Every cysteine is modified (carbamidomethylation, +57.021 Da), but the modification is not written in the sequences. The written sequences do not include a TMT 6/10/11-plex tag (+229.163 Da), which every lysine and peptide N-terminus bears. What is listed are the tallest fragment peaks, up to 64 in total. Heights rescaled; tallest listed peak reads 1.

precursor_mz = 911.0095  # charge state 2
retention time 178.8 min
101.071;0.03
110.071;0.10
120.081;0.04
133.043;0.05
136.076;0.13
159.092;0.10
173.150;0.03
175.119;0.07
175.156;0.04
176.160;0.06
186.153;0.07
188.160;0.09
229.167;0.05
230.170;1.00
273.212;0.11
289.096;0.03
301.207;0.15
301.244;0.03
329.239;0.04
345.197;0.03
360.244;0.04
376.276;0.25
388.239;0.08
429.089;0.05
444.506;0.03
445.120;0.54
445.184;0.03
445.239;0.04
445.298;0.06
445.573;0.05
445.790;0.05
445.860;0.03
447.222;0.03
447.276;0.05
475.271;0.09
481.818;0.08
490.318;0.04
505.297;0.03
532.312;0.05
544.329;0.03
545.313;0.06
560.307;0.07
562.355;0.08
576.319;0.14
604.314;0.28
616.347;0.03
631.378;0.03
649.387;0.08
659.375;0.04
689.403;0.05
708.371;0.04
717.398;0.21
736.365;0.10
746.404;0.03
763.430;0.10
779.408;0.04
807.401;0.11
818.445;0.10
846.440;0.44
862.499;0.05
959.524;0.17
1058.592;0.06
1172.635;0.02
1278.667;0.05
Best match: ASSELELVNSWK
P(correct): 99%
PTMs: only the fixed ones; Monoisotopic mass: 1820.0086 Da; Precursor mass error: -2.3 ppm; Cleavages seen: 11 of 11; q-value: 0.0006; From protein: Mucin-6 (MUC6, Q6W4X9); Organism: Homo sapiens; Observed mass: 1820.004 Da; Specificity: one end was not made by the enzyme
Fragment ions:
ion	m/z
y1	376.276
y2	562.355
y3	649.387
y4	763.430
y5	862.499
b1	301.207
b2	388.239
b3	475.271
b4	604.314
b5	717.398
b6	846.440
b7	959.524
b8	1058.592
b9	1172.635
y3-H2O	631.378
y4-NH3	746.404
a1	273.212
a2	360.244
a3	447.276
a4	576.319
a5	689.403
a6	818.445
imm. W	159.092
whole tag	230.170

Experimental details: Species sampled: Homo sapiens. Sample details: material: seminal plasma. The peptides come from proteins digested with trypsin. Data were collected with HCD fragmentation on LTQ Orbitrap Velos.